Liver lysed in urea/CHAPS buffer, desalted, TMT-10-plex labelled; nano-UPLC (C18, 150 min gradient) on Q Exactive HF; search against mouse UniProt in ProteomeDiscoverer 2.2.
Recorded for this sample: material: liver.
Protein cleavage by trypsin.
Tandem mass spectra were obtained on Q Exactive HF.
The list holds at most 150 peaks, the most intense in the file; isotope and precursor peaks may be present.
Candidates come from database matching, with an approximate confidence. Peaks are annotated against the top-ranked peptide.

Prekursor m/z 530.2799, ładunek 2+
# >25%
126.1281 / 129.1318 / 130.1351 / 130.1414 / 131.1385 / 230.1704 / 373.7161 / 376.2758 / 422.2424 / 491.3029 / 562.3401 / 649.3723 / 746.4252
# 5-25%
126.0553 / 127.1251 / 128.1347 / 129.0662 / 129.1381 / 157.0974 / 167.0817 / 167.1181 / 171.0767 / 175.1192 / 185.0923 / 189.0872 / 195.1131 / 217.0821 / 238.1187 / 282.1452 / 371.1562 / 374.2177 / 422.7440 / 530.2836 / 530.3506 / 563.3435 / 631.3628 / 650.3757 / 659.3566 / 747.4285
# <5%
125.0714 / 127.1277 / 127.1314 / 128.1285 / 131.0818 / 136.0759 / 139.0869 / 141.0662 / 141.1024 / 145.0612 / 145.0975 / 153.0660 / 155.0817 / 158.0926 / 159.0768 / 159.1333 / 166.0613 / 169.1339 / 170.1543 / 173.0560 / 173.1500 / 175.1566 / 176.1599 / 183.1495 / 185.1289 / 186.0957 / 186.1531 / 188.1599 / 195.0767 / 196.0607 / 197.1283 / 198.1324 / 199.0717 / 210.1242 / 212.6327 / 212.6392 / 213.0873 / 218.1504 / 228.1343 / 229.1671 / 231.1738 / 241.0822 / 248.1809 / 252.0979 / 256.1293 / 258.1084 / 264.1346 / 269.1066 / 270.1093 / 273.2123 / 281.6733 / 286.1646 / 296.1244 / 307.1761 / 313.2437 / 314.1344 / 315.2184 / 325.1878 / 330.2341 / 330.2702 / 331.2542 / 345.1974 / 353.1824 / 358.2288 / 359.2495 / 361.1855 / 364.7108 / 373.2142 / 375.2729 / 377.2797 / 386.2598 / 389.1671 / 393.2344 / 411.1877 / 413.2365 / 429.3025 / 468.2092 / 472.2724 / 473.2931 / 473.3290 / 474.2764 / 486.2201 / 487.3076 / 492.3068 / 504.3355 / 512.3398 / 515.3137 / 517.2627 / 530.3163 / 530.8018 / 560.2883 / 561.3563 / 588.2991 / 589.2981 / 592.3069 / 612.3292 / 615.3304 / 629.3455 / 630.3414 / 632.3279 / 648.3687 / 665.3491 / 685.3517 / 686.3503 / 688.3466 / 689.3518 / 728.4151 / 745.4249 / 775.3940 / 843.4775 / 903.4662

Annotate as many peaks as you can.
126.13	reporter
127.13	reporter
127.13	reporter
127.13	reporter
128.13	reporter
128.13	reporter
129.13	reporter
129.14	reporter
130.14	reporter
130.14	reporter
131.08	internal SA-CO
131.14	reporter
141.07	internal SA-H2O
157.10	internal PS-CO
159.08	internal SA
167.08	internal PS-H2O
167.12	internal PP-CO
185.09	internal PS
186.10	internal PS+i
189.09	a2
195.11	internal PP
199.07	b2-H2O
213.09	internal DP
217.08	b2
230.17	whole tag
231.17	whole tag+i
238.12	internal PSA-H2O
256.13	internal PSA
264.13	internal PPS-H2O
282.15	internal PPS
296.12	b3-H2O
314.13	b3
325.19	y4^2
353.18	internal PPSA
359.25	y1-NH3
364.71	y5-H2O^2
371.16	internal PSAD
373.72	y5^2
374.22	y5^2+i
376.28	y1
377.28	y1+i
411.19	b4
413.24	y6-H2O^2
422.24	y6^2
422.74	y6^2+i
468.21	internal PPSAD
473.29	y2-H2O
474.28	y2-NH3
491.30	y2
492.31	y2+i
530.28	prec^2
562.34	y3
563.34	y3+i
631.36	y4-H2O
649.37	y4
650.38	y4+i
728.42	y5-H2O
746.43	y5
747.43	y5+i
843.48	y6

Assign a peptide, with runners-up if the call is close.
TDPPSADK[TMT6plex]
Conf.: 99%
Lower-ranked matches: -

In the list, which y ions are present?
y1, y2, y3, y4, y5 and y6.

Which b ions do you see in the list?
b2, b3 and b4.

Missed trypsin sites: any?
None present.